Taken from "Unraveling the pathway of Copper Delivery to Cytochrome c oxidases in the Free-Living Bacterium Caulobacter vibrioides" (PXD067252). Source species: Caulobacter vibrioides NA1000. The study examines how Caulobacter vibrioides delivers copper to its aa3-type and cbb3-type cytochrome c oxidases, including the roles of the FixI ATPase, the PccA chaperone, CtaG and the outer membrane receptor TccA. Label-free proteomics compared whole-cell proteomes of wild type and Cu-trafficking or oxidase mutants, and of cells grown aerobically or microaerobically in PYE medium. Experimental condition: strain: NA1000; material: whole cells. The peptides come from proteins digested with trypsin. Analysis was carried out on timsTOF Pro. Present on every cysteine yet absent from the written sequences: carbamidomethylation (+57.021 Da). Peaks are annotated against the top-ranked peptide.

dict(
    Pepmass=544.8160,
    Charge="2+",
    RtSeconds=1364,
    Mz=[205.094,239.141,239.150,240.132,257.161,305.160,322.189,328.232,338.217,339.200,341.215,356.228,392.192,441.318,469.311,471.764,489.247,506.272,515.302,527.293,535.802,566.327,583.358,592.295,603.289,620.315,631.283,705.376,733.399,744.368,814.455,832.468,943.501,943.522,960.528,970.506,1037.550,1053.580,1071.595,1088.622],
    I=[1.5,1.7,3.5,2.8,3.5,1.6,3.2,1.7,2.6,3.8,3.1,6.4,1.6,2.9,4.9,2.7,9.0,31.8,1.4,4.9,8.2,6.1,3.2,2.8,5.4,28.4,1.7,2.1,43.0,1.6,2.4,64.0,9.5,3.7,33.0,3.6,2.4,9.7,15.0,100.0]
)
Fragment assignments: 322.189: y2 +FR | 506.272: y4 +PS | 620.315: y5 +N | 733.399: y6 +L | 832.468: y7 +V | 960.528: y8 +Q | 257.161: b2 +KQ | 356.228: b3 +V | 469.311: b4 +L | 583.358: b5 +N | 305.160: y2-NH3 | 392.192: y3-NH3 | 489.247: y4-NH3 | 603.289: y5-NH3 | 814.455: y7-H2O | 943.501: y8-NH3 | 471.764: y8-H2O^2+ | 239.150: b2-H2O | 240.132: b2-NH3 | 338.217: b3-H2O | 339.200: b3-NH3 | 566.327: b5-NH3 | 328.232: a3 | 441.318: a4 | 1088.622: parent | 341.215: int(QVL)
Potential peptides:
- KQVLNPSFR (confidence 99%)
Modified residues: none
Chemical formula: C49H81N15O13
Monoisotopic mass: 1087.6138 Da
Intensity explained: 86%
Bonds covered: 6 of 8
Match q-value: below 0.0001
Precursor neutral mass: 1087.617 Da